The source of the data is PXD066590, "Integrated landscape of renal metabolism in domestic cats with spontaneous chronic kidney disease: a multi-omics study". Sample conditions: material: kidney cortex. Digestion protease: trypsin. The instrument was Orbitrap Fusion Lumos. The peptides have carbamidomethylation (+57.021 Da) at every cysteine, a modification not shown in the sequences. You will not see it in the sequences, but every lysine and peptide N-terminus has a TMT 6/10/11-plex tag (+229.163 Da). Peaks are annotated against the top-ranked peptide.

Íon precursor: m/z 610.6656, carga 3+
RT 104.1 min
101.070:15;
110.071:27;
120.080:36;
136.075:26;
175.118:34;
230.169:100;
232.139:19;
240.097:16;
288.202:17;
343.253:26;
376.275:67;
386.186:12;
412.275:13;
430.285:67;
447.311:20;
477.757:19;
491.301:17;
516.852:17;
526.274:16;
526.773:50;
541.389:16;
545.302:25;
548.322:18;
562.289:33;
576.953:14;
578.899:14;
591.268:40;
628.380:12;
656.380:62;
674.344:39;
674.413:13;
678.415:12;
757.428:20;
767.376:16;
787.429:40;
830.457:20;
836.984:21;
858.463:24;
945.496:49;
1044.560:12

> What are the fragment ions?
175.118 -> y1, 288.202 -> y2, 545.302 -> y4, 674.344 -> y5, 787.429 -> y6, 858.463 -> y7, 945.496 -> y8, 343.253 -> b1, 430.285 -> b2, 656.380 -> b4, 757.428 -> b5, 412.275 -> b2-H2O, 628.380 -> a4, 101.070 -> imm(Q), 230.169 -> cleaved tag

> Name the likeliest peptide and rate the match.
1) LSPETQSAIEQEIR: 0.99

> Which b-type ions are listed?
b1, b2, b4 and b5.